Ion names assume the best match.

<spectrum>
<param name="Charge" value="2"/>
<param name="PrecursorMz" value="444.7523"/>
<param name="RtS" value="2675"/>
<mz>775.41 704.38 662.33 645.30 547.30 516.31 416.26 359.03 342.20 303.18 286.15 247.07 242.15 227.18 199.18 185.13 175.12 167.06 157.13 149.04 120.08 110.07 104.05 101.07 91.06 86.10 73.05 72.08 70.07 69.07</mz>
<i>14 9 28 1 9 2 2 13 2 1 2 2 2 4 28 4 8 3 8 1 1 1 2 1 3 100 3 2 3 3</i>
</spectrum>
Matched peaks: y1 at 175.12, y2 at 303.18, y3 at 416.26, y4 at 547.30, y5 at 662.33, y6 at 775.41, b2 at 227.18, b3 at 342.20, y2-NH3 at 286.15, y5-NH3 at 645.30, a2 at 199.18, internal-LQ at 242.15, internal-DM at 247.07, imm L/I at 86.10, imm Q at 101.07, imm M at 104.05
Peptide: IIDMLQR [99%]
Calculated monoisotopic mass: 887.4899 Da
Mass error: +0.2 ppm
Protein match: Transcriptional regulator, AsnC family (MXAN_0213, Q1DFS8)
Protein positions: 10-16
Taxon: Myxococcus xanthus
Order not fixed by the main ion series: none

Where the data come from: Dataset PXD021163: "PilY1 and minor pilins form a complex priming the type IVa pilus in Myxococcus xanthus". Species: Myxococcus xanthus DK 1622. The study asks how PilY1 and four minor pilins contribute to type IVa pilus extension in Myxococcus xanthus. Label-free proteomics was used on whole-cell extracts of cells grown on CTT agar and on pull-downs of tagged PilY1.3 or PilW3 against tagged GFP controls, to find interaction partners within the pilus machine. Sample conditions: strain: DK1622 derivative. Peptides were produced with trypsin as the protease. MS instrument: Q Exactive.